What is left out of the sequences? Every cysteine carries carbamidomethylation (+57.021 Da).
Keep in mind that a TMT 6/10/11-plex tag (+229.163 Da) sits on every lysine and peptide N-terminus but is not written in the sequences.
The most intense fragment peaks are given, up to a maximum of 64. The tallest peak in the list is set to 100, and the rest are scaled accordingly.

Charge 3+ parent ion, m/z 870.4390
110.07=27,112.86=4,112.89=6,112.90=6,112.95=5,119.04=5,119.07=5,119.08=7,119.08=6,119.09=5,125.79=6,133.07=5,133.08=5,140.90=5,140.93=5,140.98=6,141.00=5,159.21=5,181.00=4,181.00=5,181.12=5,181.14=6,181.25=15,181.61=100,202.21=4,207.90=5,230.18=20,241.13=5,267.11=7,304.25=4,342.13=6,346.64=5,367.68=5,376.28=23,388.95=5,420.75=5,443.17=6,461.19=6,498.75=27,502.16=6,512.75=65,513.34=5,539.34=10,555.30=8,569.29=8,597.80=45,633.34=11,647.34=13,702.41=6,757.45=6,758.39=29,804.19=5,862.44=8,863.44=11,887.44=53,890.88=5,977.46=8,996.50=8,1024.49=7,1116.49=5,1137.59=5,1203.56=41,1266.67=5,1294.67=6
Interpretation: EQVGDEHIGVIPEDCYYK, secure, 99%
PTMs: only the fixed ones
Monoisotopic mass: 2608.2885 Da
Precursor error: +2.6 ppm
Share of listed intensity explained: 48%
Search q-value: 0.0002
Taxon: Escherichia coli
Stretches of unproven order: E1-D5, P12-E13
Identified fragments: [(512.75, "b(7)++"), (887.44, "b(6)"), (597.80, "b(9)++"), (1203.56, "y(7)"), (758.39, "b(5)"), (110.07, "imm H"), (376.28, "y(1)"), (647.34, "b(10)++"), (539.34, "y(2)"), (977.46, "y(5)"), (569.29, "b(8)++"), (862.44, "y(4)"), (996.50, "a(7)"), (1024.49, "b(7)"), (267.11, "EH internal"), (342.13, "PED internal"), (702.41, "y(3)"), (1137.59, "b(8)")]

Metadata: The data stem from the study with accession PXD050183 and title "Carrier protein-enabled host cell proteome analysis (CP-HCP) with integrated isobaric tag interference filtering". The biological source of the sample is Escherichia coli. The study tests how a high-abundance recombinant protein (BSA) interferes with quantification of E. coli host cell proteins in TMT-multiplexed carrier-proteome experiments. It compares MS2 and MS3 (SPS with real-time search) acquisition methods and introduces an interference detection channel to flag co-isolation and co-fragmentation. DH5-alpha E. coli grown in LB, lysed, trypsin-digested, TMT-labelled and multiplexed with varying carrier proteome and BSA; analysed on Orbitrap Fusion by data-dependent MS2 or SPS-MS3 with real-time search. The sample: strain: DH5-alpha; material: cell lysate digest; medium: LB broth. The digestion used trypsin. Fragmentation: HCD; instrument: Orbitrap Fusion.